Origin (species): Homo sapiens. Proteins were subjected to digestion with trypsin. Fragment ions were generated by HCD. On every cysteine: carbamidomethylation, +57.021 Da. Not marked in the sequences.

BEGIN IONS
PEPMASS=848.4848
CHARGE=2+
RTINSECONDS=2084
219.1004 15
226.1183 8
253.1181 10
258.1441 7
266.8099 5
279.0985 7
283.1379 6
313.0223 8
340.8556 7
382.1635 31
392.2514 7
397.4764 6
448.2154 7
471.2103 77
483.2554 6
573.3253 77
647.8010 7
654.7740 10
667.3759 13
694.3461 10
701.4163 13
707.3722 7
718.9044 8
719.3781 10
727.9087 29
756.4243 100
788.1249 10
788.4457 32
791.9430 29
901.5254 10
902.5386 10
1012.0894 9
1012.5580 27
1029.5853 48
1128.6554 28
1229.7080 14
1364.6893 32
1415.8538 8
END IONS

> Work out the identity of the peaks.
226.12 [int(PQ)], 258.14 [y2-H2O], 283.14 [int(GPQ)], 573.33 [y5], 667.38 [b7], 701.42 [y6], 718.90 [y13-H2O++], 727.91 [y13++], 756.42 [y14++], 788.45 [y7], 791.94 [y15++], 901.53 [y8], 1012.56 [y9-NH3], 1029.59 [y9], 1128.66 [y10], 1229.71 [y11]

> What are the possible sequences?
LAGPQTVQLSKPSLEK - confident, 99%